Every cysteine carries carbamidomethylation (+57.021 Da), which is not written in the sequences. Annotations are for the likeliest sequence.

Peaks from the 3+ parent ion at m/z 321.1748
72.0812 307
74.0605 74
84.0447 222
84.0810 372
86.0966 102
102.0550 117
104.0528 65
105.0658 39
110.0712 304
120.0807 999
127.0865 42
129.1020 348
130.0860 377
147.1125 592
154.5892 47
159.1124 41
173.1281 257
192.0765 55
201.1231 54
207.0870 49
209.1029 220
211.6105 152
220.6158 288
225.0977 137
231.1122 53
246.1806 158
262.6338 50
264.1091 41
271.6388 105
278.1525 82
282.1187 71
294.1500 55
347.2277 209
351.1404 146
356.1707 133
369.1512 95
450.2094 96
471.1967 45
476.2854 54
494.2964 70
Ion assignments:
| m/z | ion |
|---|---|
| 147.1125 | y1+ |
| 74.0605 | y1++ |
| 246.1806 | y2+ |
| 347.2277 | y3+ |
| 494.2964 | y4+ |
| 282.1187 | b3+ |
| 369.1512 | b4+ |
| 129.1020 | y1-H2O+ |
| 130.0860 | y1-NH3+ |
| 476.2854 | y4-H2O+ |
| 264.1091 | b3-H2O+ |
| 351.1404 | b4-H2O+ |
| 450.2094 | b5-H2O+ |
| 173.1281 | TV-CO internal |
| 201.1231 | TV internal |
| 207.0870 | SH-H2O internal |
| 225.0977 | SH internal |
| 72.0812 | immonium V |
| 84.0810 | immonium K-NH3 |
| 110.0712 | immonium H |
| 120.0807 | immonium F |
Top candidate: GSHSVFTVK (firm)
Chemical formula: C43H68N12O13
Monoisotopic mass: 960.5029 Da
Precursor error: -0.3 ppm
Intensity explained: 72%
Cleavages seen: 6 of 8
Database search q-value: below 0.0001
Species: Mytilus edulis
Neutral mass: 960.503 Da
Residues the ladder does not order: G1-H3

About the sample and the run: Organism of origin: Mytilus edulis. Conditions of this sample: material: digestive gland mitochondria; extract: phosphoprotein enrichment; treatment: hypoxia-reoxygenation (10 min anoxia, 15 min reoxygenation). Proteolysis: trypsin. The peptides were measured on Q Exactive.